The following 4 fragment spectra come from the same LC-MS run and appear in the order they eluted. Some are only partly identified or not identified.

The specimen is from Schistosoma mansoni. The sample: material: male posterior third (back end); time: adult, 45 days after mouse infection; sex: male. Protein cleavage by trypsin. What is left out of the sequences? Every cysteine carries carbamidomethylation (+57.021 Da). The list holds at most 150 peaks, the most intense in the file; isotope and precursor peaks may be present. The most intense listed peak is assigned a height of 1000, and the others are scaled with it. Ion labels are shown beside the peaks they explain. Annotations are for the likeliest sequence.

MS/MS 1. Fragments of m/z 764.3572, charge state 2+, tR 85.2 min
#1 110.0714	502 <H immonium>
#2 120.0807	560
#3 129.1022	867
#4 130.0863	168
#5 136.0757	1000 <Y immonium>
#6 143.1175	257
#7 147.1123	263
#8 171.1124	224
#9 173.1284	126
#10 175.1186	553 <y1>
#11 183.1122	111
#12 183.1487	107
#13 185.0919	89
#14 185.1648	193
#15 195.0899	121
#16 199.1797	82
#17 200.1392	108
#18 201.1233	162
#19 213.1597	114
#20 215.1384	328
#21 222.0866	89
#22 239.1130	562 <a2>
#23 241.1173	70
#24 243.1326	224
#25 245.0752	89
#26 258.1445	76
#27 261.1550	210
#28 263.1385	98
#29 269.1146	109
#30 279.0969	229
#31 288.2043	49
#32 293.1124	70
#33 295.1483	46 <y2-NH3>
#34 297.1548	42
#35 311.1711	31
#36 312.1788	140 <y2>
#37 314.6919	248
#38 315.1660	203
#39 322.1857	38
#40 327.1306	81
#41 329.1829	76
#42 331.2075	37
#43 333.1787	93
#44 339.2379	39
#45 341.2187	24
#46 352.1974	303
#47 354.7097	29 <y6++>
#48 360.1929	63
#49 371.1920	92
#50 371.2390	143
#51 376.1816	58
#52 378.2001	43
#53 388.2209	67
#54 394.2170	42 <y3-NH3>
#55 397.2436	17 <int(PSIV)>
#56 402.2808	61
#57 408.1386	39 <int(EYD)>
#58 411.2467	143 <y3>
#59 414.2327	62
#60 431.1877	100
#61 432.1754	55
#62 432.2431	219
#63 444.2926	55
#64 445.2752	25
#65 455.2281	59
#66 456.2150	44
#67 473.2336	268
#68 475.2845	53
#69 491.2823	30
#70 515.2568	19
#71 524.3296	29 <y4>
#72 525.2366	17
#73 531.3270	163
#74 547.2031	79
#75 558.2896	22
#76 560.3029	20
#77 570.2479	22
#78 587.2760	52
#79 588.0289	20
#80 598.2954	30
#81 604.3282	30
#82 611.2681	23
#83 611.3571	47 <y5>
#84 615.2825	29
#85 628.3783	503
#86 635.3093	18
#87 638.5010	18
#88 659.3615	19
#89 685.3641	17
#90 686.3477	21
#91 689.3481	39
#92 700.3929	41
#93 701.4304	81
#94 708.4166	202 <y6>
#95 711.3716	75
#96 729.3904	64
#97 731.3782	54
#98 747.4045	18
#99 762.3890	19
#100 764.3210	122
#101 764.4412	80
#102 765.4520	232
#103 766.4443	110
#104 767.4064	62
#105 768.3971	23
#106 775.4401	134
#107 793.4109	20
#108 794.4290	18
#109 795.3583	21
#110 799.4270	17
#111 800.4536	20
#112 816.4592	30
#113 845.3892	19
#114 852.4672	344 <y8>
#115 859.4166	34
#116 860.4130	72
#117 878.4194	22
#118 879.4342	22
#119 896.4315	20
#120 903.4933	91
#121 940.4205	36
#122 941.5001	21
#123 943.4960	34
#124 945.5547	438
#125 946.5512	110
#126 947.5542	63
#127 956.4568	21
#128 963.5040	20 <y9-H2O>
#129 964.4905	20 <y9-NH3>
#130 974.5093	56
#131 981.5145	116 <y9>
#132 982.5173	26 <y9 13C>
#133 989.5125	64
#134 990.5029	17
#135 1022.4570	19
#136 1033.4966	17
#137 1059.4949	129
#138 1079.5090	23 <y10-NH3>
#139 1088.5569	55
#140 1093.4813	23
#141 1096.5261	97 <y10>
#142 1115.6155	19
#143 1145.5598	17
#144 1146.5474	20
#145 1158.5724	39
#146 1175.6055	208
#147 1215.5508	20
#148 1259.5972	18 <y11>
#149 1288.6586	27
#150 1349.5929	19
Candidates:
  HEYDESGPSIVHR at M+2 (prob. 0.99)
Formula: C65H96N20O23 | Matched intensity: 25% | Protein match: Smp_202970 (A0A3Q0KUY4) | Position in protein: 363-375 | Measured neutral mass: 1526.700 Da (M+2 peak) | Stretches of unproven order: H1-E2, S6-G7

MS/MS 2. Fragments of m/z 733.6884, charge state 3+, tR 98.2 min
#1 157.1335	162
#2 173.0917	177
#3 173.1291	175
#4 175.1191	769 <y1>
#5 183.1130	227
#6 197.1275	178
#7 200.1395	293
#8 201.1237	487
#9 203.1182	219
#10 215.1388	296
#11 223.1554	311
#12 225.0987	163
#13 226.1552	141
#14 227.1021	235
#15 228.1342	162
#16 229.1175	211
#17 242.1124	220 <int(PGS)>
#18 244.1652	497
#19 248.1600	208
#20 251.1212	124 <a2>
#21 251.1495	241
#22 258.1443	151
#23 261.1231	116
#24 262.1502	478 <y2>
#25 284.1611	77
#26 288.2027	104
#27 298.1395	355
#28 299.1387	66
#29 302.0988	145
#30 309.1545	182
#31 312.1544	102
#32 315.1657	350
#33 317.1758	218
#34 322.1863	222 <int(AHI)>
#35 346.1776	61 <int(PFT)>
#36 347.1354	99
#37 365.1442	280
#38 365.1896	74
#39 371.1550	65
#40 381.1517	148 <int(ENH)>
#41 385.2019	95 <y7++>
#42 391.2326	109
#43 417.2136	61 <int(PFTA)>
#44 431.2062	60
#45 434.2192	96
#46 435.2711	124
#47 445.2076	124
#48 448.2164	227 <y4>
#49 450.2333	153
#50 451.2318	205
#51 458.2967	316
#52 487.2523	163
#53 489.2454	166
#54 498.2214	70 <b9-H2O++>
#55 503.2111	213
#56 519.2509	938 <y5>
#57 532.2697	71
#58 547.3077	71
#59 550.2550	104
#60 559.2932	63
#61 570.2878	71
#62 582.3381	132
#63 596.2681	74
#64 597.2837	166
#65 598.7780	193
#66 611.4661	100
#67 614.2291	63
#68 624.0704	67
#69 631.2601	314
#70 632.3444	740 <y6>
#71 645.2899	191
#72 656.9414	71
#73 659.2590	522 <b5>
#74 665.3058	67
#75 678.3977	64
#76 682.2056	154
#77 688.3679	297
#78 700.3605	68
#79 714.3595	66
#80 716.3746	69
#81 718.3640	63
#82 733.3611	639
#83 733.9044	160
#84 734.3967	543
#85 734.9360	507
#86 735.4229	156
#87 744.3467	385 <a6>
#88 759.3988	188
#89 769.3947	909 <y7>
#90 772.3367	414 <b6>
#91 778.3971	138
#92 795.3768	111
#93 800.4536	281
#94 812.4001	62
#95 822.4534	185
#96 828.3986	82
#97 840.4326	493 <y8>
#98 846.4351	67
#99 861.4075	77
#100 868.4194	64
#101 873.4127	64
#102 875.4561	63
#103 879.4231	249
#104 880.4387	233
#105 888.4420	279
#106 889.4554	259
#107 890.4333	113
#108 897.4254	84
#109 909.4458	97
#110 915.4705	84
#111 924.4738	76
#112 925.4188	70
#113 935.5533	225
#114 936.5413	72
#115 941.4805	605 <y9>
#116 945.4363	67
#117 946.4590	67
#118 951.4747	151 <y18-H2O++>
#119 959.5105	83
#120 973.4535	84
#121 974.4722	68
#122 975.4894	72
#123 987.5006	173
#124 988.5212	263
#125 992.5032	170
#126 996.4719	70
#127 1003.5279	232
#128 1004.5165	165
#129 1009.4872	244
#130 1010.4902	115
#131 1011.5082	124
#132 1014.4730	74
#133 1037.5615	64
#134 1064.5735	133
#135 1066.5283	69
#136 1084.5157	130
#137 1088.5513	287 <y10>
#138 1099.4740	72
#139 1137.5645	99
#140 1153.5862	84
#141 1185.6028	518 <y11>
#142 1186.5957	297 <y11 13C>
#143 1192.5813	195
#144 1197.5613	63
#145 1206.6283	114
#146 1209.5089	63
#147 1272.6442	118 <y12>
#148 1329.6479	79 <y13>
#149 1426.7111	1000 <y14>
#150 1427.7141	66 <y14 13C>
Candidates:
  FMENHIPGSPFTAHIAGESR at M+1 (prob. 0.99)
Formula: C97H144N28O29S | Matched intensity: 34% | Measured neutral mass: 2198.043 Da (M+1 peak) | Stretches of unproven order: F1-H5, G17-E18

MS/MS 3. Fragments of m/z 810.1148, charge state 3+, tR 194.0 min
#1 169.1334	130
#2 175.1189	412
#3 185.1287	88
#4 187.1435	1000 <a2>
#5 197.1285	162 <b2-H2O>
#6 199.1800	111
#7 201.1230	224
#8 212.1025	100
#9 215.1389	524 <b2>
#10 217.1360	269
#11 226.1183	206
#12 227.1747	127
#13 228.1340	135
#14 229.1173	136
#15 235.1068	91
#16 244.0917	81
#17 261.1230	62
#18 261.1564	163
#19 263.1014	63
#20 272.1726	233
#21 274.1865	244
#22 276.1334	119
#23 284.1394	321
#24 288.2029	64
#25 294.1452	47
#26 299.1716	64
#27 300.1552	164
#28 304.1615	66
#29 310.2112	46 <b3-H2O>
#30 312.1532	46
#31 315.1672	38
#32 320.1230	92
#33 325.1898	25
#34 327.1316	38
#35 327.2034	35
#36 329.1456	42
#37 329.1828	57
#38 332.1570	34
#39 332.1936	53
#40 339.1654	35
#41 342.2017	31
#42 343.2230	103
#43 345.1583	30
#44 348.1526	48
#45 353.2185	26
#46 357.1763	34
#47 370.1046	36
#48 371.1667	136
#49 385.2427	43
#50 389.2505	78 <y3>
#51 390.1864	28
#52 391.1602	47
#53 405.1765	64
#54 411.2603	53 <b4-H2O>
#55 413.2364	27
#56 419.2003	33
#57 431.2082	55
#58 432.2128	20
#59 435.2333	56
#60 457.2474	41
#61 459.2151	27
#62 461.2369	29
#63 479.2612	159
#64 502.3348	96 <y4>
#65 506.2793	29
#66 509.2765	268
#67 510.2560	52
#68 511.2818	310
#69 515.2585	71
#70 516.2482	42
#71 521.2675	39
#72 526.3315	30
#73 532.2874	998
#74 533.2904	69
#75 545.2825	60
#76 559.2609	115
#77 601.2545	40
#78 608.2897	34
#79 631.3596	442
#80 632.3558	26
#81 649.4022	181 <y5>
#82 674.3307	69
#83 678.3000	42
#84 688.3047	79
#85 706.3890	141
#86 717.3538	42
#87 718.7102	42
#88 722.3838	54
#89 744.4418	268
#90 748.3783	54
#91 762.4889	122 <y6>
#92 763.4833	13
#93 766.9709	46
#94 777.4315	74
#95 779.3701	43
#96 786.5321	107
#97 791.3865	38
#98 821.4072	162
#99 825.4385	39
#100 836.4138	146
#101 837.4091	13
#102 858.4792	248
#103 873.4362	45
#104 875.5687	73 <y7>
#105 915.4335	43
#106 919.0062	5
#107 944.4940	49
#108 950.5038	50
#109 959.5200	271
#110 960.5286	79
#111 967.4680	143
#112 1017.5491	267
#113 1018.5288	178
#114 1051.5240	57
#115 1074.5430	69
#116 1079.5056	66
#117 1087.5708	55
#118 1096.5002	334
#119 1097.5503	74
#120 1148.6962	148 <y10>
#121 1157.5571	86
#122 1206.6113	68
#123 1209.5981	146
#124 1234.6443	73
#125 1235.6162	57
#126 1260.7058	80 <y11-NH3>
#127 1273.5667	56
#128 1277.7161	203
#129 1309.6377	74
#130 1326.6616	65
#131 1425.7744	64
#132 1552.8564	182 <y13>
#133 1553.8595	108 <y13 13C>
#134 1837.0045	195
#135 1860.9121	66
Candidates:
  TIITYPWFQESSVILFLNKK at M+1 (prob. 0.75)
  TIITYPWFQ(+0.98)ESSVILFLNKK (prob. 0.15)
Deamidation and a 13C precursor both add about 1 Da.
Protein match: Guanine nucleotide-binding protein subunit alpha (G4V734) | Position in protein: 251-270 | Measured neutral mass: 2427.323 Da (M+1 peak)

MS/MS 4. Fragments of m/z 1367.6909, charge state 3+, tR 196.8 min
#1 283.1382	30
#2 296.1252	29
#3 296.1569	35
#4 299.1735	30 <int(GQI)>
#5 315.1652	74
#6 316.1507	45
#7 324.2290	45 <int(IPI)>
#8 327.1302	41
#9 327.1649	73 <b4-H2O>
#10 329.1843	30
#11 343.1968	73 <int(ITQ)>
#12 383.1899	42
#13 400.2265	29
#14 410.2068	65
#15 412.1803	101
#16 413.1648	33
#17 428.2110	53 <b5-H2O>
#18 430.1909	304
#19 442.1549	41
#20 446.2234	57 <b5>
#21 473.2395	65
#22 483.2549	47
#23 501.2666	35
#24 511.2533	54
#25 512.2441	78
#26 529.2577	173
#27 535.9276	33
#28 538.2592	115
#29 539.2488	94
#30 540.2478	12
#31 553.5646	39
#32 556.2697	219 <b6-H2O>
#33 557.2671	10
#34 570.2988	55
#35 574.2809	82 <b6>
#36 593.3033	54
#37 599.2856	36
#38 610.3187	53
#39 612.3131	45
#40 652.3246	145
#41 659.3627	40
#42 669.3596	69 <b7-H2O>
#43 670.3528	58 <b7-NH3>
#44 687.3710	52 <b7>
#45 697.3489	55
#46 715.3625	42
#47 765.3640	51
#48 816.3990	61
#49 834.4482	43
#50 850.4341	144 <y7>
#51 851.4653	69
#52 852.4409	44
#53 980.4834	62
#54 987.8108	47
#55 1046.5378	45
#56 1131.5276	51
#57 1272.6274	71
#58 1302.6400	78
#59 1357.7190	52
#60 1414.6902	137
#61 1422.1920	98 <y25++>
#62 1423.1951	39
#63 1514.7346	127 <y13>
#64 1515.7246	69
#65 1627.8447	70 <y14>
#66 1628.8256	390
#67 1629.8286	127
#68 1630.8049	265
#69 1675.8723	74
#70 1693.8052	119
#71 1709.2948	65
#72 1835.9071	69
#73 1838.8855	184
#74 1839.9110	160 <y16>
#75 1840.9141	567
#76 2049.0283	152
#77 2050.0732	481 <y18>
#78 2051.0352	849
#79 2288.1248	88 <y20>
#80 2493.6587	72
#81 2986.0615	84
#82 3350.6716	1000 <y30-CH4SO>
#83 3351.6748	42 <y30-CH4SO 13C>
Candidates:
  SGSITQIPILTM(+15.99)PN(+0.98)DDITHPIPDLTGYITEGQIYVDR (prob. 0.40)
  SGSITQIPILTM(+15.99)PNDDITHPIPDLTGYITEGQIYVDR at M+1 (prob. 0.40)
  SGSITQIP(+15.99)ILTMPNDDITHPIPDLTGYITEGQIYVDR at M+1 (prob. 0.05)
Protein match: Vacuolar proton pump subunit B (G4LWA8) | Position in protein: 325-361 | Measured neutral mass: 4100.051 Da